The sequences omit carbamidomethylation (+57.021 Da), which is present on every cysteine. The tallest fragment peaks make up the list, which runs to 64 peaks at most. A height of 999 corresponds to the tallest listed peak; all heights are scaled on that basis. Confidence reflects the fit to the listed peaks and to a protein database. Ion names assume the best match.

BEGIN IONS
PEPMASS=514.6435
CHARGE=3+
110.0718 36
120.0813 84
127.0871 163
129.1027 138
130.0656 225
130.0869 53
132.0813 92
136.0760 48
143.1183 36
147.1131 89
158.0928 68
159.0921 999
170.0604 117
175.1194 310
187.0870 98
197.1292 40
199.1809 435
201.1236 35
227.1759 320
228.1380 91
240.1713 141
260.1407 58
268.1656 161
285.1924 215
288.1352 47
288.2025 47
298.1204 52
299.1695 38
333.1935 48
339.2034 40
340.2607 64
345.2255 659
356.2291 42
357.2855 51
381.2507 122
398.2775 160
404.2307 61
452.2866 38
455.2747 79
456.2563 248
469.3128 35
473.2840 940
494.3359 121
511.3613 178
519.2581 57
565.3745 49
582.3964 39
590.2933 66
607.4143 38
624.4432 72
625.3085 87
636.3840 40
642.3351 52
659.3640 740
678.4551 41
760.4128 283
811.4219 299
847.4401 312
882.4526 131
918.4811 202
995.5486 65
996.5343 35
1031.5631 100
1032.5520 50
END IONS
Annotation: y1-NH3 (158.0928), imm. W (159.0921), y1 (175.1194), a2 (199.1809), b2 (227.1759), TW-CO internal (260.1407), IK(carb) internal (285.1924), TW internal (288.1352), y2 (288.2025), QGI internal (299.1695), b3 (340.2607), y3 (345.2255), K(carb)LA internal (356.2291), LIK(carb) internal (398.2775), y4-H2O (455.2747), y4-NH3 (456.2563), IK(carb)LA internal (469.3128), y4 (473.2840), b4-NH3 (494.3359), b4 (511.3613), b5-NH3 (607.4143), b5 (624.4432), y5-NH3 (642.3351), y5 (659.3640), b6-NH3 (678.4551), y6 (760.4128), y7 (847.4401), y8 (918.4811), y9 (1031.5631)
Sequences that fit: {"ILIK(carb)LASTWQGIR": "90%"}
Molecular formula: C71H120N20O18
Calculated monoisotopic mass: 1540.9089 Da
Precursor error: -0.2 ppm
Intensity explained: 70%
Order taken from the database: none

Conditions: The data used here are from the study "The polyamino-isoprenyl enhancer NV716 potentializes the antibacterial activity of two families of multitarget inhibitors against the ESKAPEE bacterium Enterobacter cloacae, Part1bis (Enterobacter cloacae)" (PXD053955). The biological source of the sample is Enterobacter cloacae. The protease used was trypsin. Data were collected on Q Exactive Plus. Fragment peaks have been charge-reduced to 1+ wherever their charge could be determined.